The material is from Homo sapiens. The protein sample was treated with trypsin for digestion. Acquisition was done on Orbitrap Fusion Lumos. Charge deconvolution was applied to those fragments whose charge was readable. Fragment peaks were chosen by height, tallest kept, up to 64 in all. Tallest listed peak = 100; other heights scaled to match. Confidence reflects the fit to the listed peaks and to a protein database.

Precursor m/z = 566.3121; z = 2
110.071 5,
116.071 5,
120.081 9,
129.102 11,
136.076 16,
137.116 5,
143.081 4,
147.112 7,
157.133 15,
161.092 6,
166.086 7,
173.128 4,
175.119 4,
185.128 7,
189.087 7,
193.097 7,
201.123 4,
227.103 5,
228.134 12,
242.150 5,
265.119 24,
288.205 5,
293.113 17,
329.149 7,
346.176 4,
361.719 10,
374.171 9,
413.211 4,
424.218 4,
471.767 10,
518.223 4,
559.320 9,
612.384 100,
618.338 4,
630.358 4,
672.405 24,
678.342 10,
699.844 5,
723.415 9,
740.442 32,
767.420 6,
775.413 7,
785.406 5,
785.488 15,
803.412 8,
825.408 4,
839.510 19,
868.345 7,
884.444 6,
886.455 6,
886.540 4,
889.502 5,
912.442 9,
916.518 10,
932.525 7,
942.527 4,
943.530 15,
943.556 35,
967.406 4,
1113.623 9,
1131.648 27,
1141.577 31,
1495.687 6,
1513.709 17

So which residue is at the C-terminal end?
R = arginine.

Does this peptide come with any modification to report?
No.

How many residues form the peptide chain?
9 residues in total.

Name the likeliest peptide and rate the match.
EYVQPVQLR [98%]

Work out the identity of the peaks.
175.12 is y1; 288.21 is y2; 612.38 is y5; 740.44 is y6; 839.51 is y7; 293.11 is b2; 723.42 is y6-NH3; 374.17 is b3-H2O; 265.12 is a2; 136.08 is imm Y